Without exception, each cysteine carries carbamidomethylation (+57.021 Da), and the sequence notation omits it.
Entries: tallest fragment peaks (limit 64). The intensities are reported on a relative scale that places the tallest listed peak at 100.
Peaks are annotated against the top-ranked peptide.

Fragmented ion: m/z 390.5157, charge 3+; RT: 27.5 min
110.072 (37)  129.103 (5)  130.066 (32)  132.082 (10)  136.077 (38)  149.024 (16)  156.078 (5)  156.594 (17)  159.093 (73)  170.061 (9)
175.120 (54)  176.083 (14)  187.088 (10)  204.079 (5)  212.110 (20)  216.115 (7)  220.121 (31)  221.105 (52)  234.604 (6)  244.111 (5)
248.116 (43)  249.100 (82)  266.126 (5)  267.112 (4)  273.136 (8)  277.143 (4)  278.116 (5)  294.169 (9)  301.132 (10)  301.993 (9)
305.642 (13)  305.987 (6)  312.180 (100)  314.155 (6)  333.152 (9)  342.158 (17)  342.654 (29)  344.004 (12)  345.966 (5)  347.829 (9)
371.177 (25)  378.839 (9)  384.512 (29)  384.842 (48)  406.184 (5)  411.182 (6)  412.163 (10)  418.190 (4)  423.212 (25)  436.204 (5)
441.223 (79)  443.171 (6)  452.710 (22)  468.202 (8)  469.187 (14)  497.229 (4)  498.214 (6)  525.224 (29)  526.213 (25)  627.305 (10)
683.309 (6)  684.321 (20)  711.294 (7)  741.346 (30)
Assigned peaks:
- y1 +R, 175.120
- y2 +H, 312.180
- y2 2+, 156.594
- y3 +E, 441.223
- y4 +W, 627.305
- y4 2+, 314.155
- y5 +G, 684.321
- y6 +G, 741.346
- y6 2+, 371.177
- y7 2+ +Y, 452.710
- y8 3+ +H, 347.829
- b2 +QH, 266.126
- b8 2+, 498.214
- y2-H2O, 294.169
- y3-H2O, 423.212
- y3-H2O 2+, 212.110
- y4-NH3 2+, 305.642
- b2-H2O, 248.116
- b2-NH3, 249.100
- b3-H2O, 411.182
- b3-NH3, 412.163
- b4-H2O, 468.202
- b4-NH3, 469.187
- b4-H2O 2+, 234.604
- b5-H2O, 525.224
- b5-NH3, 526.213
- prec-H2O 3+, 384.512
- prec-NH3 3+, 384.842
- int(GW-CO), 216.115
- int(GW), 244.111
- int(EH), 267.112
- int(HY-CO), 273.136
- int(YGG), 278.116
- int(HY), 301.132
- immonium H, 110.072
- immonium Y, 136.077
- immonium W, 159.093
Shortlist:
#1 QHYGGWEHR	near certain, 99%
Mods: none
Elemental formula: C52H68N18O14
Calculated monoisotopic mass: 1168.5162 Da
Error: +7.7 ppm
Bonds covered: 8 of 8
From protein: Neutral alpha-glucosidase AB (GANAB, Q14697)
Taxon: Homo sapiens

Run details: Sample source (organism): Homo sapiens. Tandem mass spectra were obtained by HCD.